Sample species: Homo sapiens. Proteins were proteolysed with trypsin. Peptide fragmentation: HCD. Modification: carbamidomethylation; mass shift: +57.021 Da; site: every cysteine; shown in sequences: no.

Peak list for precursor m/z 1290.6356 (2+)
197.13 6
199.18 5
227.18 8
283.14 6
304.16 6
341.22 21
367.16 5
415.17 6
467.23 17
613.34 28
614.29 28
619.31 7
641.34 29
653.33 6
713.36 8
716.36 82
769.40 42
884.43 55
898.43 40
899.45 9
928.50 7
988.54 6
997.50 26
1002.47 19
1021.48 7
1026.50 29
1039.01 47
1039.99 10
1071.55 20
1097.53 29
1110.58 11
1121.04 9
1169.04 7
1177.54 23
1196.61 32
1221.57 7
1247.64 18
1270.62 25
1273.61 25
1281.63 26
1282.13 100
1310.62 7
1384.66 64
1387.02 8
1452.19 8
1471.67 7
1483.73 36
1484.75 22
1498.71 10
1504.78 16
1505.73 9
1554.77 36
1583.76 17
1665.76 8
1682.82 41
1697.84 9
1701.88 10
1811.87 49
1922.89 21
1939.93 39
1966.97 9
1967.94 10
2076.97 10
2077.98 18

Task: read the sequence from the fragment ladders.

In neutral form, the 2+ precursor at m/z 1290.6356 has a mass of 2579.257 Da.

y ions: C-terminus first, starting mass water plus a proton (19.018):
y2 304.16: +285.14 = possibly E + R, or V + W
y3 467.23: +163.07 = Y
y4 614.29: +147.06 = F
y5 713.36: +99.07 = V
y7 884.43: +171.07 = possibly G + N
y8 997.50: +113.07 = L/I
y9 1110.58: +113.08 = L/I
y10 1270.62: +160.04 = C(+57.02)
y11 1384.66: +114.04 = N
y12 1483.73: +99.07 = V
y13 1554.77: +71.04 = A
y14 1682.82: +128.05 = Q
y15 1811.87: +129.05 = E
y16 1939.93: +128.06 = Q
y17 2076.97: +137.04 = H
What remains between the final y ion and the whole peptide (MH+)? 503.29 = an unread stretch

b ladder from the N-terminus, baseline proton = 1.007:
b2 227.18: +226.17 = a mass that would fit L/I + L/I
b3 341.22: +114.04 = N
b5 641.34: +300.12 = possibly H + Y, or N + W
b6 769.40: +128.06 = Q
b7 898.43: +129.03 = E
b8 1026.50: +128.07 = Q
b9 1097.53: +71.03 = A
b10 1196.61: +99.08 = V
b? 1583.76: +387.15 = an unread stretch
b? 1966.97: +383.21 = an unread stretch

From b 341.22, y 2076.97 and the neutral mass: 163.08 = Y

Putting the steps together: {226.17}NYHQEQAVNCLL{171.07}VFY{285.14}. This is not a full sequence. I and L are not distinguished.

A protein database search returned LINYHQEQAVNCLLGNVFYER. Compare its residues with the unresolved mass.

226.17 = LI (calculated 226.168)
171.07 = GN (calculated 171.064)
285.14 = ER (calculated 285.144)
Total: 2579.259 Da calculated, 2579.257 Da from the precursor.

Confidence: confident, 99%
Fragment ions:
- 304.16: y2+
- 467.23: y3+
- 614.29: y4+
- 713.36: y5+
- 884.43: y7+
- 997.50: y8+
- 1110.58: y9+
- 1270.62: y10+
- 1384.66: y11+
- 1483.73: y12+
- 1554.77: y13+
- 1682.82: y14+
- 1811.87: y15+
- 1939.93: y16+
- 2076.97: y17+
- 1039.01: y17++
- 1177.54: y19++
- 227.18: b2+
- 341.22: b3+
- 641.34: b5+
- 769.40: b6+
- 898.43: b7+
- 1026.50: b8+
- 1097.53: b9+
- 1196.61: b10+
- 1310.62: b11+
- 1583.76: b13+
- 1966.97: b17+
- 1922.89: y16-NH3+
- 1169.04: y19-NH3++
- 199.18: a2+
- 613.34: a5+
- 1281.63: p-H2O++
- 1282.13: p-NH3++
- 415.17: internal-NYH
- 2077.98: y17+ 13C